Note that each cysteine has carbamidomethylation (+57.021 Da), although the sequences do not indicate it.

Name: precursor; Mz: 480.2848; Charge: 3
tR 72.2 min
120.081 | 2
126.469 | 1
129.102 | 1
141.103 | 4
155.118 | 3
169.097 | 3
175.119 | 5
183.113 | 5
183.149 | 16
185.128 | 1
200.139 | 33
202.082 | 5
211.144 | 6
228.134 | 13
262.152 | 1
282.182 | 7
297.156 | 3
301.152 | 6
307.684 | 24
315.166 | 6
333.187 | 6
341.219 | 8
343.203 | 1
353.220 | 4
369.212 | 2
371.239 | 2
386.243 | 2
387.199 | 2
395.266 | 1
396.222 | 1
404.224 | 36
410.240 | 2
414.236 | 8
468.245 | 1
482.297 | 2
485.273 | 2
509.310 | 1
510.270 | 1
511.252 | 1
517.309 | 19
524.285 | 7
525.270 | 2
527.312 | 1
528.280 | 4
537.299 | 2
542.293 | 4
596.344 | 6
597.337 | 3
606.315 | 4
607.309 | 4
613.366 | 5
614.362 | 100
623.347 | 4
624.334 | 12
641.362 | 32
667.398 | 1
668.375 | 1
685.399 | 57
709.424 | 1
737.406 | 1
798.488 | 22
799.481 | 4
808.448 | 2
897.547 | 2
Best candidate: NILSNVIAPIAASR (0.99)
Formula: C63H111N19O19
Theoretical neutral mass: 1437.8304 Da
Intensity explained: 89%
Bond coverage: 11 of 13
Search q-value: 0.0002
Protein: Peroxisomal hydratase-dehydrogenase-epimerase (SMACR_09269, A0A8S8ZHD1)
Location: 186-199
Taxon: Sordaria macrospora
Observed mass: 1437.833 Da
Specificity: one end was not made by the enzyme
Order not shown by the fragments: N1-I2, S4-N5
What each peak is: int(AP-CO) 141.103 | int(AP) 169.097 | y1 175.119 | int(PI-CO) 183.149 | int(IA) 185.128 | a2 200.139 | int(SN) 202.082 | int(PI) 211.144 | b2 228.134 | y2 262.152 | int(IAP) 282.182 | int(LSN-H2O) 297.156 | int(SNV) 301.152 | y6^2 307.684 | int(LSN) 315.166 | y3 333.187 | b3 341.219 | y7^2 343.203 | int(APIA) 353.220 | y4-NH3 387.199 | int(IAPI) 395.266 | y4 404.224 | b4-H2O 410.240 | int(LSNV) 414.236 | y5 517.309 | b5-H2O 524.285 | b5-NH3 525.270 | b5 542.293 | y6-NH3 597.337 | a6 613.366 | y6 614.362 | b6-H2O 623.347 | b6-NH3 624.334 | b6 641.362 | y7-NH3 668.375 | y7 685.399 | y8 798.488 | y9 897.547

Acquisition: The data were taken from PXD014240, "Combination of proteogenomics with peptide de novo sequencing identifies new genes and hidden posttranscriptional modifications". Species: Sordaria macrospora. Experimental condition: strain: R19027 (wild type); genotype: wild type; genome: PRJNA391581; material: mycelium; time: 7 days; medium: BMM liquid medium; method: trypsin digestion, pH 8. Digested with trypsin.